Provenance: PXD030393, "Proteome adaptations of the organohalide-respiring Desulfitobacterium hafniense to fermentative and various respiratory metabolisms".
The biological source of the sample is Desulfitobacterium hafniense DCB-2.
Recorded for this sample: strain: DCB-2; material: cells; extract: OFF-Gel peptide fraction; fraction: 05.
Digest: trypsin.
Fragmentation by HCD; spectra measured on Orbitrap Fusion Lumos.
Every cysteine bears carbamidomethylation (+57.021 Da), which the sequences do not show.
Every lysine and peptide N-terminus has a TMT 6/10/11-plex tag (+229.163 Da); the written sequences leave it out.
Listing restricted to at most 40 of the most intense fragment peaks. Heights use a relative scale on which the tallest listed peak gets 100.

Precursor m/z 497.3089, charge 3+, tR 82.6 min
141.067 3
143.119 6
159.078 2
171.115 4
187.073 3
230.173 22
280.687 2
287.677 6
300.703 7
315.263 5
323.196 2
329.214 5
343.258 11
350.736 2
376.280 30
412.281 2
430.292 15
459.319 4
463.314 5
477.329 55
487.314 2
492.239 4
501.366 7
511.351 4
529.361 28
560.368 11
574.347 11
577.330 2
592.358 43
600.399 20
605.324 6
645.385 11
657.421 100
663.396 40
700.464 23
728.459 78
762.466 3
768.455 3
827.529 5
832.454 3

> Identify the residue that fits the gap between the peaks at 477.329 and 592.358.
The step is 115.029; aspartate (D) has residue mass 115.027 and matches it.

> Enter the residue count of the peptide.
11 residues long.

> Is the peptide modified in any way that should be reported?
None.

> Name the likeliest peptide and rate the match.
1. ISVAGAVADTK	0.99

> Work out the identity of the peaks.
657.421: b5
728.459: b6
477.329: y2
592.358: y3
663.396: y4
376.280: y1
529.361: b3
700.464: a6
230.173: tag ion
600.399: b4
430.292: b2
574.347: y3-18
343.258: b1
645.385: y4-18
501.366: a3
143.119: VA-28 internal
287.677: y3-18(2+)
315.263: a1
827.529: b7
459.319: y2-18
171.115: VA internal
511.351: b3-18
762.466: y5
187.073: AD internal
323.196: y4-18(2+)
159.078: AD-28 internal
412.281: b2-18

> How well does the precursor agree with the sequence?
Computed m/z 497.3045, giving +8.8 ppm error.

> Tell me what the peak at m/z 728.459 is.
The m/z 728.459 peak is b6, meaning the first 6 residues (ISVAGA), charge 1+.